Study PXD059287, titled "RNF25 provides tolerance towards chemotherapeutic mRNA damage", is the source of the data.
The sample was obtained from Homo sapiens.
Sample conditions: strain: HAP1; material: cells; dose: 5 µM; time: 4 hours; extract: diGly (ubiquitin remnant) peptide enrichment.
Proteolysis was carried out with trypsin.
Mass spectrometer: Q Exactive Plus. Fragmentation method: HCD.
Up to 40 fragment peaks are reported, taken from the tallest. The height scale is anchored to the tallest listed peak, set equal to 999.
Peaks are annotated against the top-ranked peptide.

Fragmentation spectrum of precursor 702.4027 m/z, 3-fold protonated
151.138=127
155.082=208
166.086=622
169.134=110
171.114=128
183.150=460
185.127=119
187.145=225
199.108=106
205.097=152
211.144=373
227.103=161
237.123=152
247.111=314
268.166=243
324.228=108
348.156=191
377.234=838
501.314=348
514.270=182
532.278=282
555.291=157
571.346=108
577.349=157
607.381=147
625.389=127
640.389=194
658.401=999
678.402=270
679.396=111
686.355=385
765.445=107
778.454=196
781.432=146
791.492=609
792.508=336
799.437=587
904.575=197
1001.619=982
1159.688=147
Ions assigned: [(151.138, "y1 +K(+4)"), (377.234, "y3 +PE"), (577.349, "y5 +SL"), (678.402, "y6 +T"), (791.492, "y7 +L"), (904.575, "y8 +L"), (1001.619, "y9 +P"), (501.314, "y9 2+"), (1159.688, "y11 +GT"), (247.111, "b2 +VM(ox)"), (348.156, "b3 +T"), (532.278, "b5 +IA"), (686.355, "b7 +PG"), (799.437, "b8 +L"), (571.346, "y11-H2O 2+"), (778.454, "y15-H2O 2+"), (514.270, "b5-H2O"), (781.432, "b8-H2O"), (155.082, "int PG"), (171.114, "int GL"), (183.150, "int PL-CO"), (185.127, "int IA"), (199.108, "int TP"), (205.097, "int FG"), (211.144, "int PL"), (227.103, "int PE"), (268.166, "int PGL"), (324.228, "int PLL"), (625.389, "int PLLTSL")]
Matches:
1. VM(ox)TIAPGLFGTPLLTSLPEK(+4)	99%
Chemical formula: C97H157[2H]4N21O28S
Explained intensity: 72%
Cleavages seen: 13 of 19
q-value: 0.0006
Taxon: Homo sapiens
Observed mass: 2104.186 Da
Stretches of unproven order: V1-M2, I4-A5, P6-G7, G10-T11, S16-L17, P18-E19